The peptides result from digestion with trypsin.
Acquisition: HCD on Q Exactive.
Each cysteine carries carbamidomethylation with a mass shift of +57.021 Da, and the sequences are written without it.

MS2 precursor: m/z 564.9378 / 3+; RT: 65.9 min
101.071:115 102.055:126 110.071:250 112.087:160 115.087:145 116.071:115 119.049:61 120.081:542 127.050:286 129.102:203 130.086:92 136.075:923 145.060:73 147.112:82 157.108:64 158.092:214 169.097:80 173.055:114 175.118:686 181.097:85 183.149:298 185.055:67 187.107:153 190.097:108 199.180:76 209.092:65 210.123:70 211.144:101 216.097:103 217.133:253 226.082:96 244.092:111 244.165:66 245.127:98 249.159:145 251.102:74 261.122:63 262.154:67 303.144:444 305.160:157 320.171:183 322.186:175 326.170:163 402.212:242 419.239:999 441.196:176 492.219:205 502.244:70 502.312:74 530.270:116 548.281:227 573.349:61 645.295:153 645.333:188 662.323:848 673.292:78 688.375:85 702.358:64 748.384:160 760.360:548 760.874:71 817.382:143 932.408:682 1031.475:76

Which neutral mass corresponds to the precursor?
1691.792 Da; that is (m/z − 1.00728) times 3.

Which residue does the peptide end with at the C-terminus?
It is arginine (R).

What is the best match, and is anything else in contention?
GDYRPLDDVNEPFR (confidence 0.99)

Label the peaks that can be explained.
immonium E (102.055); immonium R-NH3 (112.087); immonium F (120.081); immonium Y (136.075); a2 (145.060); y1-H2O (157.108); y1-NH3 (158.092); b2 (173.055); y1 (175.118); internal-PL-CO (183.149); y3²⁺ (210.123); internal-PL (211.144); internal-NE-CO (216.097); internal-PF-CO (217.133); internal-NE-H2O (226.082); internal-NE (244.092); internal-PF (245.127); y2-NH3 (305.160); internal-YR (320.171); y2 (322.186); internal-PLD (326.170); y3-NH3 (402.212); y3 (419.239); internal-PLDD (441.196); b4 (492.219); y4-H2O (530.270); y4 (548.281); y5-NH3 (645.295); y5 (662.323); b6 (702.358); y12²⁺ (760.874); b7 (817.382); b8 (932.408); b9 (1031.475)

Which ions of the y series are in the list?
y1, y2, y3, y4, y5 and y12.

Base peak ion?
The signal at m/z 419.239 is annotated y3: the last 3 residues (PFR), charge 1+.

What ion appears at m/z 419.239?
The peak at m/z 419.239 comes from y3, that is, the last 3 residues (PFR), charge 1+.

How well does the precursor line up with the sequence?
Referenced to the computed m/z of 564.9374, the error is +0.7 ppm.